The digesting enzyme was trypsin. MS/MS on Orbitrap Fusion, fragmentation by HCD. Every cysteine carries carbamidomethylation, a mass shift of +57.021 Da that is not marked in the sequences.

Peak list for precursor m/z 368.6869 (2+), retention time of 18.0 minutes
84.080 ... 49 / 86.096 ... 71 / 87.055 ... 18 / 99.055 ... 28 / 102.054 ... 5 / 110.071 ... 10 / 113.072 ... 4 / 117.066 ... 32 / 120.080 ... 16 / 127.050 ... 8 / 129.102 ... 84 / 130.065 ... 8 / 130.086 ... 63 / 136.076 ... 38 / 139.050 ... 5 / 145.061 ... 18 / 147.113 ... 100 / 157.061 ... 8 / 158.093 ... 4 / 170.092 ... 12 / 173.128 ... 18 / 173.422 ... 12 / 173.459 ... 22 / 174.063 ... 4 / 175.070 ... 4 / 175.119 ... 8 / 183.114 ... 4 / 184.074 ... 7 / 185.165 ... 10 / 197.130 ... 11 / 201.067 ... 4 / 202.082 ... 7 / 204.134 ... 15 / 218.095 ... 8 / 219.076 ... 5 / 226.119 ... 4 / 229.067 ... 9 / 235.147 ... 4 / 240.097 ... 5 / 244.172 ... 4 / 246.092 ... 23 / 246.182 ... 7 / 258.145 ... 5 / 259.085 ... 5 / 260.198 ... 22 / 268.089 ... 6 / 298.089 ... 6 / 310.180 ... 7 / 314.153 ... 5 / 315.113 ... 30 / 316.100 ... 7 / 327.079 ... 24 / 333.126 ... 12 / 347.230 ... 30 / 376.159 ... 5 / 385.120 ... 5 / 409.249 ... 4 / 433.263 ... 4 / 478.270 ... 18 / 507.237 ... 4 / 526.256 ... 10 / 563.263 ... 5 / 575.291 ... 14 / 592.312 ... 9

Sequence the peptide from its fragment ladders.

The precursor sits at m/z 368.6869 with charge 2+, so the neutral mass is 735.359 Da.

The y series goes from the C-terminus, and its starting value is water plus a proton (19.018):
y1 147.113: +128.095 = K
y2 260.198: +113.085 = L/I
y3 347.230: +87.032 = S
y4 478.270: +131.040 = M
y5 592.312: +114.042 = N
Subtract the last y ion from the whole peptide (MH+): 144.05 = a gap that fits G + S (order open)

These steps get as far as (144.05 Da)NMSLK, leaving the gaps open. Read L as L or I.

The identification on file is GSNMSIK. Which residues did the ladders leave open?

The gap of 144.05 is GS, calculated 144.053.
Whole peptide: calculated 735.359 Da, measured 735.359.

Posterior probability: 98%
Annotated peaks: 147.113: y1; 260.198: y2; 347.230: y3; 478.270: y4; 592.312: y5; 145.061: b2; 129.102: y1-H2O; 130.086: y1-NH3; 575.291: y5-NH3; 127.050: b2-H2O; 117.066: a2; 315.113: int SNM-H2O; 333.126: int SNM; 84.080: immonium K-NH3; 86.096: immonium L/I; 87.055: immonium N